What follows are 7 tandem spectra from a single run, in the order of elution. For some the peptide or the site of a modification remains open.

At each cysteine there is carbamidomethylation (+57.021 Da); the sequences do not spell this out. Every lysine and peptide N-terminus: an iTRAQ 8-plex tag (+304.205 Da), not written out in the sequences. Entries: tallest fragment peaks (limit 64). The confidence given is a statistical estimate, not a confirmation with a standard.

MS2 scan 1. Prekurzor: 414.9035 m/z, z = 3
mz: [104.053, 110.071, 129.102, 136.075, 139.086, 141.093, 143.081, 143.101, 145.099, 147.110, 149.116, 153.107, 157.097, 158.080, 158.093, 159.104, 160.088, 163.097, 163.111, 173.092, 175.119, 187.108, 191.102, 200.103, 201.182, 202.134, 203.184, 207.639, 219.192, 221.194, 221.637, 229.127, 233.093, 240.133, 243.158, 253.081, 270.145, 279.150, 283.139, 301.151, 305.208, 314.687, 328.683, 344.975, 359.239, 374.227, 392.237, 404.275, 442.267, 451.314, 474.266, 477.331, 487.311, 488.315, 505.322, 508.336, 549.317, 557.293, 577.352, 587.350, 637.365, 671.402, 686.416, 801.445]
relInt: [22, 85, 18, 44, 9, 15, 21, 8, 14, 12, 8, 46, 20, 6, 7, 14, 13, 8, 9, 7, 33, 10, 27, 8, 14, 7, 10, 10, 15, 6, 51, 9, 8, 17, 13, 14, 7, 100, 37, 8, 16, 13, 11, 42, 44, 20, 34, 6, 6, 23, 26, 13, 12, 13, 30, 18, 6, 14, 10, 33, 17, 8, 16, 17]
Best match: HDVLDIAR
Chance of being right: 0.90
Other contenders: none in contention
Modifications: only the fixed ones; Cleavages seen: 6 of 7
Fragment matches: {"imm. H": 110.071, "y1-17": 158.093, "y1": 175.119, "b1(2+)": 221.637, "y2-17": 229.127, "b2-18(2+)": 270.145, "b2(2+)": 279.150, "b3(2+)": 328.683, "y3": 359.239, "b1": 442.267, "y4": 474.266, "b2": 557.293, "y5": 587.350, "y6": 686.416, "y7": 801.445}

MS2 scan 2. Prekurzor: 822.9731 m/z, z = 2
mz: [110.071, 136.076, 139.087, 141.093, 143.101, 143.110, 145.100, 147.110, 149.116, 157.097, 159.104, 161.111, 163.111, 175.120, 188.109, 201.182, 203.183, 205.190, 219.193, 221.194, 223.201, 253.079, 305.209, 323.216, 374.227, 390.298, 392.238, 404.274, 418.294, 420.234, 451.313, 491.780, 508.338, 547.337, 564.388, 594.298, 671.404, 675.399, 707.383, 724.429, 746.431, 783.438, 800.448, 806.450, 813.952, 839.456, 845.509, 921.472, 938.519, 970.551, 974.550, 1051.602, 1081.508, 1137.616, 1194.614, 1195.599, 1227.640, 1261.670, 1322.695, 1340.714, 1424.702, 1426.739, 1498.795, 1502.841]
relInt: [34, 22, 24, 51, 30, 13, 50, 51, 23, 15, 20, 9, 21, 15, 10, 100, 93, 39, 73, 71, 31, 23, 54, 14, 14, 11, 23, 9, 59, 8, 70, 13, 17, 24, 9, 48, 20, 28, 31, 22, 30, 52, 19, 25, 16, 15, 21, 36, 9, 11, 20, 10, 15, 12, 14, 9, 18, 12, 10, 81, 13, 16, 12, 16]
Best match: IEQAVEYGK
Chance of being right: 0.99
Other contenders: none in contention
Modifications: only the fixed ones; Cleavages seen: 8 of 8
Fragment matches: {"imm. Y": 136.076, "a1": 390.298, "b1": 418.294, "y1": 451.313, "y2": 508.338, "b2": 547.337, "y3": 671.404, "b3": 675.399, "b4": 746.431, "y4": 800.448, "b5": 845.509, "y6": 970.551, "b6": 974.550, "b7": 1137.616, "b8": 1194.614, "y8": 1227.640}

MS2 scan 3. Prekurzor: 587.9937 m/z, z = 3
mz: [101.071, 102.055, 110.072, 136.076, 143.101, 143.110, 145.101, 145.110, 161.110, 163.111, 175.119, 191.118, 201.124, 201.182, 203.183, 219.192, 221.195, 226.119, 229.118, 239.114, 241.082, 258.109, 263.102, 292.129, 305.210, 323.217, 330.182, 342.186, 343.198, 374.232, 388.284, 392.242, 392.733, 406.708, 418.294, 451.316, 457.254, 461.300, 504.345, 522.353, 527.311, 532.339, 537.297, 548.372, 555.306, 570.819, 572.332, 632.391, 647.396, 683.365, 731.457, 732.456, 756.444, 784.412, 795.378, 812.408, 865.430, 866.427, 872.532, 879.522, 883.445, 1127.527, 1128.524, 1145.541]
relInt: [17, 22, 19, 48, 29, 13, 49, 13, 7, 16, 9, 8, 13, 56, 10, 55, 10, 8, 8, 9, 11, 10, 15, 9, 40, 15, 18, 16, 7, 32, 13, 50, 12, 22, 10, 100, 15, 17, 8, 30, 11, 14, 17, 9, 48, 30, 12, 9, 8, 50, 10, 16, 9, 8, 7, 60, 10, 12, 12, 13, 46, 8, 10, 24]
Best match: SYQEAFD[Dehydrated]IAK
Chance of being right: 0.85
Other contenders: something unlisted (confidence 0.15)
Modifications: dehydration on D7; Cleavages seen: 9 of 9
Fragment matches: {"imm. Q": 101.071, "imm. E": 102.055, "imm. Y": 136.076, "whole tag": 305.210, "b1": 392.242, "y1": 451.316, "y2-18": 504.345, "y2": 522.353, "a2": 527.311, "b2-18": 537.297, "b2": 555.306, "b3": 683.365, "y4": 732.456, "a4": 784.412, "b4-17": 795.378, "b4": 812.408, "b5-18": 865.430, "b5-17": 866.427, "y5": 879.522, "b5": 883.445, "b7": 1127.527, "b7 iso1": 1128.524}

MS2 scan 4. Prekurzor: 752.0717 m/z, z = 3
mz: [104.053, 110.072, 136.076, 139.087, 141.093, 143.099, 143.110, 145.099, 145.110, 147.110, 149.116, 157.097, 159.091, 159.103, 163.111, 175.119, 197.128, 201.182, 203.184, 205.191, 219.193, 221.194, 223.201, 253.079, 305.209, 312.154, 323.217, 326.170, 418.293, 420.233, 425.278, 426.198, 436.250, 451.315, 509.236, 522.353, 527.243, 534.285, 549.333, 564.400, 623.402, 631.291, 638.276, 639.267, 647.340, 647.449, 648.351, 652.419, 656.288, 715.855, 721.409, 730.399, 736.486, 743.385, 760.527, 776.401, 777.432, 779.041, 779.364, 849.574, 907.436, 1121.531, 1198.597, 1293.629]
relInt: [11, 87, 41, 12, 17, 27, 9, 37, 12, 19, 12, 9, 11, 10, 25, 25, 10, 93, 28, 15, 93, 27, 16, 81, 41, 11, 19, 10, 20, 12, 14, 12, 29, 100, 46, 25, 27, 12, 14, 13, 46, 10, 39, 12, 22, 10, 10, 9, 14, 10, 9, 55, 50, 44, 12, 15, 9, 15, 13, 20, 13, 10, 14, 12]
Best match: MILDDGGDATHLM[Oxidation]LK
Chance of being right: 0.75
Other contenders: something unlisted (confidence 0.25)
Fragment matches: {"imm. M": 104.053, "imm. H": 110.072, "whole tag": 305.209, "b1": 436.250, "y1": 451.315, "b2": 549.333, "y2": 564.400, "b11(2+)": 715.855, "b4": 777.432, "b8": 1121.531, "b10": 1293.629}

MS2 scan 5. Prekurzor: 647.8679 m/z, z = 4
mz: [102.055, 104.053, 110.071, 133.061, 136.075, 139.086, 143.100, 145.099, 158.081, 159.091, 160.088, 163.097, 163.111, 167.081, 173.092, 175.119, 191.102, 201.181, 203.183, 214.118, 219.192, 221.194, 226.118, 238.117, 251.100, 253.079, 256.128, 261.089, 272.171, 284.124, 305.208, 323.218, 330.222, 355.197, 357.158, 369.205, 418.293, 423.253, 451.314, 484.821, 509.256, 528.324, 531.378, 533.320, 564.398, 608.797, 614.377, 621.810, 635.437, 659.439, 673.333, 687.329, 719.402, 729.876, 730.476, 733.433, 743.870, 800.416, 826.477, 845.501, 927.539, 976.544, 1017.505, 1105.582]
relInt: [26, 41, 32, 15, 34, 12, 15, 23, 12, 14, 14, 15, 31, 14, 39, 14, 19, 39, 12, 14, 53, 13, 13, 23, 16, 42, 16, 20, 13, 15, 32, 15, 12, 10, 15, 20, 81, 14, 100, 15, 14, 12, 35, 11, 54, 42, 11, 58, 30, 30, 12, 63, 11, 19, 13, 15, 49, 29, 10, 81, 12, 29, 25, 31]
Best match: GFAGNHEPQMIIPSAVAIK
Chance of being right: 0.99
Other contenders: none in contention
Modifications: only the fixed ones; Cleavages seen: 9 of 18
Fragment matches: {"imm. E": 102.055, "imm. M": 104.053, "imm. H": 110.071, "internal PSA-18": 238.117, "internal PSA": 256.128, "internal PSAV": 355.197, "internal PQM": 357.158, "y1": 451.314, "b7(2+)": 509.256, "y2": 564.398, "b9(2+)": 621.810, "y3": 635.437, "b10(2+)": 687.329, "b11(2+)": 743.870, "b12(2+)": 800.416, "y15(2+)": 976.544, "b7": 1017.505, "y18-17(2+)": 1105.582}

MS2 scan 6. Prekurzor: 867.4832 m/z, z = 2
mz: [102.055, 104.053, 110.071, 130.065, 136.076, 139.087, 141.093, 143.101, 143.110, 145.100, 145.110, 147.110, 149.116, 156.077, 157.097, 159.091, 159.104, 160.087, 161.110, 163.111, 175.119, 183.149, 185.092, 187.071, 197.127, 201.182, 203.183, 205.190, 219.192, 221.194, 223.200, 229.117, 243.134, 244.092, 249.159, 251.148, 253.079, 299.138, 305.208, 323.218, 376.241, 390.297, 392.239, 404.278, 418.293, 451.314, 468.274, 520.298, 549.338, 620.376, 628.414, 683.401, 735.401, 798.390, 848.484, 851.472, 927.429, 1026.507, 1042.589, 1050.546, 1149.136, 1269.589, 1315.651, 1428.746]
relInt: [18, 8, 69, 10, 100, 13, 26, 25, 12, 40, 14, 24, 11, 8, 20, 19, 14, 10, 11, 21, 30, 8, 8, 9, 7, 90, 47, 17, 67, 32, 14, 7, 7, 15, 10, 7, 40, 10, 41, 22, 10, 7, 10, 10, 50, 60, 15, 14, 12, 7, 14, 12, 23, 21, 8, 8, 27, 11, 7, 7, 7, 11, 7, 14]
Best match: LMADISDTMK with an M+1 precursor
Chance of being right: 0.99
Other contenders: none in contention
Modifications: only the fixed ones; Cleavages seen: 7 of 9
Fragment matches: {"imm. M": 104.053, "a1": 390.297, "b1": 418.293, "y1": 451.314, "b2": 549.338, "b3": 620.376, "y3": 683.401, "b4": 735.401, "b5": 848.484, "b7": 1050.546, "y9": 1315.651}

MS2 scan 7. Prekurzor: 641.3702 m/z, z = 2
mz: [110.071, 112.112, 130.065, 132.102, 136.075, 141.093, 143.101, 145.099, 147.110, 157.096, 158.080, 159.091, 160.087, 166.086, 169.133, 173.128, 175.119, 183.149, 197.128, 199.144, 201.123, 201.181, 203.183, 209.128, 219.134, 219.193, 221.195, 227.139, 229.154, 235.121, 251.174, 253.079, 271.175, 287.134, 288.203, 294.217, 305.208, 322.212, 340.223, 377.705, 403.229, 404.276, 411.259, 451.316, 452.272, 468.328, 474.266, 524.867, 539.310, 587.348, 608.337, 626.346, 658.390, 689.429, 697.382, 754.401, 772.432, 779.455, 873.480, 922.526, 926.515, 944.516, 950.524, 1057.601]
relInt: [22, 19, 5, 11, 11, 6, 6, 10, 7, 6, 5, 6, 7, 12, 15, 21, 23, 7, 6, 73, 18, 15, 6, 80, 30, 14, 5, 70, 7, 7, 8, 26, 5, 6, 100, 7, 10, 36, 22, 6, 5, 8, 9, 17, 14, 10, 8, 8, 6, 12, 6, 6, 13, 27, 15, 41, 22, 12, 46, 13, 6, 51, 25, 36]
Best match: FSSAGPVLSI
Chance of being right: 0.90
Other contenders: none in contention
Modifications: only the fixed ones; Cleavages seen: 7 of 9
Fragment matches: {"y1": 132.102, "y2-18": 201.123, "y2": 219.134, "b2": 539.310, "b3-18": 608.337, "b3": 626.346, "b4": 697.382, "b5": 754.401, "a7": 922.526, "b7": 950.524}

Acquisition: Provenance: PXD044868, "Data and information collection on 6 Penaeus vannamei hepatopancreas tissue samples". Taxonomy: Penaeus vannamei. Conditions of this sample: material: hepatopancreas; treatment: white spot syndrome virus infection; time: 12 h post infection. The sample was digested using trypsin. Source instrument: Q Exactive HF.